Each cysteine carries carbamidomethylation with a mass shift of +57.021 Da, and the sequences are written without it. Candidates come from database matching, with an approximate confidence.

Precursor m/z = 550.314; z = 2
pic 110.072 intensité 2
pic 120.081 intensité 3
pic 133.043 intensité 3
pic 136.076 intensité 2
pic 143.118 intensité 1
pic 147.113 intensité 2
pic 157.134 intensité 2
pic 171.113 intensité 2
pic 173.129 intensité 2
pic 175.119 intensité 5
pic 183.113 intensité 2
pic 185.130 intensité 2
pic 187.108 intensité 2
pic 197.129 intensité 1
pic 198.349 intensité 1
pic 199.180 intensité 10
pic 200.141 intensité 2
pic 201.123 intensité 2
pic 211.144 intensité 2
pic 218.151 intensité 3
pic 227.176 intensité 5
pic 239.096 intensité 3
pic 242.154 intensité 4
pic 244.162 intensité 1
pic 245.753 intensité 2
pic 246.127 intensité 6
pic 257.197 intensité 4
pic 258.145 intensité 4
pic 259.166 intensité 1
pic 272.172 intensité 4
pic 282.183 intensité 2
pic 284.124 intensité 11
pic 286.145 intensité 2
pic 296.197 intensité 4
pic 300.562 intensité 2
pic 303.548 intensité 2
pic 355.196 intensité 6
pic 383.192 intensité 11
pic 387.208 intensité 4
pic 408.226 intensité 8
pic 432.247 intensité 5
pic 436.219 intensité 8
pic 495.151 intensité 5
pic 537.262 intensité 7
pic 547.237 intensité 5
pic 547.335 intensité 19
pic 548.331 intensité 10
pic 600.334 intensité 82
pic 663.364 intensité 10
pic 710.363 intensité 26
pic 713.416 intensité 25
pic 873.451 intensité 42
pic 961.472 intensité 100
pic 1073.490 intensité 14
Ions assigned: 147.113 = y1 | 218.151 = y2 | 432.247 = y4 | 600.334 = y6 | 713.416 = y7 | 873.451 = y8 | 227.176 = b2 | 387.208 = b3 | 200.141 = y2-H2O | 201.123 = y2-NH3 | 199.180 = a2 | 282.183 = internal-LPA | 284.124 = internal-PAD | 383.192 = internal-PADV | 133.043 = immonium C(cam)
Suggested sequence: ILCLPADVAK, 99%
PTMs: only the fixed ones
Bond coverage: 6 of 9
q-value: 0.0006
Protein match: Uncharacterized protein (CHLRE_10g452450v5, A0A2K3DB95)
Residues: 543-552
Precursor neutral mass: 1098.613 Da
Residues whose order the peaks leave open: P5-A6, D7-V8

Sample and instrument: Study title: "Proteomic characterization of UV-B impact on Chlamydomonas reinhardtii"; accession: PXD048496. The biological source of the sample is Chlamydomonas reinhardtii. The sample: material: cells, membrane-enriched pellet; treatment: control (UV-B blocked); time: 16 h; medium: High Salt Medium. Protease for the digest: trypsin. The mass spectrometer used for acquisition was Q Exactive HF.